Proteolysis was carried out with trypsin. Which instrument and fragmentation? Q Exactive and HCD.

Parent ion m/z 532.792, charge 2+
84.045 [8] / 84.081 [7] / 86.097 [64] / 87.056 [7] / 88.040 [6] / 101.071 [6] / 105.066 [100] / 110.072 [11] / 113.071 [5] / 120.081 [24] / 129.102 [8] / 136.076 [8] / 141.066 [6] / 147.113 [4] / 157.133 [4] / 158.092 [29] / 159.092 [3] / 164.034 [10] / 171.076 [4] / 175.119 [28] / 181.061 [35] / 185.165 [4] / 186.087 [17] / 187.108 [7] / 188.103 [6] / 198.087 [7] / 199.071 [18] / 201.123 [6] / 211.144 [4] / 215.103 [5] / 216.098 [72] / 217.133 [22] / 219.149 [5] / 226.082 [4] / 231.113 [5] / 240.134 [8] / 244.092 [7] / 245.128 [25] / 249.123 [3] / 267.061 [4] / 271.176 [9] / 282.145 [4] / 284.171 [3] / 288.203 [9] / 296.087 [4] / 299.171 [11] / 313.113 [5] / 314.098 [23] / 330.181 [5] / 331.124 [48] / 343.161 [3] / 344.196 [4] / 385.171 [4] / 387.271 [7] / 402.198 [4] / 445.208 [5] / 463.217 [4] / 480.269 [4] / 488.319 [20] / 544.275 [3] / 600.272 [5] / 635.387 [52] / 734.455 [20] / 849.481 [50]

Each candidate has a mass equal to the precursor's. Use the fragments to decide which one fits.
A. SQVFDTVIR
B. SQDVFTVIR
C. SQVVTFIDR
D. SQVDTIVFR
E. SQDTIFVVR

Option B, SQDVFTVIR.

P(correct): 99%
Marked peaks: 84.045 imm Q-NH3, 86.097 imm L/I, 88.040 imm D, 101.071 imm Q, 120.081 imm F, 158.092 y1-NH3+, 175.119 y1+, 187.108 int DV-CO, 188.103 a2+, 198.087 b2-H2O+, 199.071 b2-NH3+, 201.123 int TV, 215.103 int DV, 216.098 b2+, 231.113 int FT-H2O, 244.092 int QD, 249.123 int FT, 271.176 y2-NH3+, 288.203 y2+, 313.113 b3-H2O+, 314.098 b3-NH3+, 331.124 b3+, 343.161 int QDV, 387.271 y3+, 463.217 int DVFT, 480.269 y8-H2O++, 488.319 y4+, 635.387 y5+, 734.455 y6+, 849.481 y7+